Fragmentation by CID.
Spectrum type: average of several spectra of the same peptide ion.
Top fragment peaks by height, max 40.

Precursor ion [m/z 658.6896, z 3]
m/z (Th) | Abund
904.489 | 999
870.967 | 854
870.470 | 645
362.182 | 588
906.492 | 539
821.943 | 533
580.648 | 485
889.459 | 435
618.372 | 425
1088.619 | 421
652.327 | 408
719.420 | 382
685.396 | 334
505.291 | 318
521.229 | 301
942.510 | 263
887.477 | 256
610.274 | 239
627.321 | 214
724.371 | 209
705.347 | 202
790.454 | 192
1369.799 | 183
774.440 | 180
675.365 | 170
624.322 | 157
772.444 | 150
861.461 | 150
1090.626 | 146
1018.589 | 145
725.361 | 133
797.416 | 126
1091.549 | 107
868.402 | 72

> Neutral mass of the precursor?
The neutral mass is 1973.047 Da, from (m/z − 1.00728) × 3.

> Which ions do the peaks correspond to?
y4+ 505.291, y17+++ 580.648, y5+ 618.372, y13++ 685.396, y6+ 719.420, y7-H2O+ 772.444, y7+ 790.454, y16++ 821.943, y17-H2O++ 861.461, b9-H2O+ 868.402, y17++ 870.470, y17++ isotope 870.967, y8-NH3+ 887.477, y8+ 904.489, y10+ 1088.619, y13+ 1369.799

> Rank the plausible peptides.
- YAPDSAPALAINATIEKTK	almost certain, 99%